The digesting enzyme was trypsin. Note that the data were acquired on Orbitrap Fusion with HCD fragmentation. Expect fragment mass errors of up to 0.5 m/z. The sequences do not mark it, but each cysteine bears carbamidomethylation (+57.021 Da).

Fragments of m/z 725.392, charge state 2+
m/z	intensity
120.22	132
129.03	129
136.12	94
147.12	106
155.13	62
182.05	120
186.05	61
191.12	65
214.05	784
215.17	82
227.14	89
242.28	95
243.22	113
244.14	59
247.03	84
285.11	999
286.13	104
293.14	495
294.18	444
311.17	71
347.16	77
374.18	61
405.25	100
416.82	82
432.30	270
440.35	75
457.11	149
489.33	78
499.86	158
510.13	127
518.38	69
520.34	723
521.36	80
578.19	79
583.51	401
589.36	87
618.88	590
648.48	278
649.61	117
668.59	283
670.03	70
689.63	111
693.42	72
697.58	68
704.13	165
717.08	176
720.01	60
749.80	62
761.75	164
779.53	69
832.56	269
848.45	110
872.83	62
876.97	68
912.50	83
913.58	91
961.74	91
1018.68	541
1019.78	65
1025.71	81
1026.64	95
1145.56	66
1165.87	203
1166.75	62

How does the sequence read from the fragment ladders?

The precursor has m/z 725.392 and charge 2+, which gives a neutral mass of 1448.769 Da.

y ions read from the C-terminal end; the starting point is water plus a proton (19.018):
y1 147.12: +128.10 = K/Q
y? 520.34: +373.22 = an unread stretch
y? 648.48: +128.14 = K/Q
y? 761.75: +113.27 = L/I
y? 832.56: +70.81 = A
y? 961.74: +129.18 = E
y? 1018.68: +56.94 = G
y? 1165.87: +147.19 = F
How far from the last y ion to MH+? 283.91 = possibly F + H, or H + M(+15.99), or K/Q + R

Stepping through the b ions from the N-terminus, beginning from a proton (1.007):
b2 214.05: +213.04 = possibly G + R, or N + V
b3 285.11: +71.06 = A
b4 432.30: +147.19 = F
b5 489.33: +57.03 = G
b7 689.63: +200.30 = possibly A + E, or L/I + S, or T + V

Putting the steps together: {213.04}AFGEAL(K/Q){373.22}(K/Q). This is not a full sequence. Read L as L or I.

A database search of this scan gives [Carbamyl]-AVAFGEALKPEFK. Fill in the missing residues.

213.04 Da is [Carbamyl]-AV, whose residues add up to 213.111.
373.22 Da is PEF, whose residues add up to 373.164.
Calculated mass 1448.766 Da; observed 1448.769 Da.

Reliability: 0.90
Peaks accounted for: 285.11 b3, 214.05 b2, 520.34 y4, 618.88 y11++, 1018.68 y9, 583.51 y10++, 668.59 y12++, 648.48 y5, 432.30 b4, 832.56 y7, 1165.87 y10, 761.75 y6, 120.22 imm. F, 129.03 y1-H2O, 510.13 y9++, 649.61 y5 M+1, 689.63 b7, 147.12 y1, 405.25 y3-H2O, 961.74 y8, 913.58 b9-NH3, 912.50 b9-H2O, 416.82 y7++, 521.36 y4 M+1, 489.33 b5, 1019.78 y9 M+1, 1166.75 y10 M+1, 186.05 a2